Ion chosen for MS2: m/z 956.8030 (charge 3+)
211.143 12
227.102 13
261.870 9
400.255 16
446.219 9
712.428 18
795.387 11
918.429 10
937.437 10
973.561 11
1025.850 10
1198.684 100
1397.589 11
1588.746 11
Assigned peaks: 400.255 y4+, 712.428 y7+ +LQA, 1198.684 y11+, 227.102 int(PE)
Proposed peptide: GLETYEDQFNLDGSTPEFILQAGPVK
Probability: 0.60

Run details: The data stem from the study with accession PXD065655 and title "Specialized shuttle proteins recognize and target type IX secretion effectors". Sample from Flavobacterium johnsoniae. Sample conditions: strain: CJ1827 (streptomycin-resistant derivative of ATCC 17061); material: cell lysate; medium: Casitone Yeast Extract (CYE); extract: anti-GFP co-immunoprecipitation after DSSO cross-linking. The proteins underwent trypsin digestion. For these measurements the instrument was Q Exactive Plus. The peak lists were processed by MaxQuant, which moves fragments of known charge to their 1+ m/z.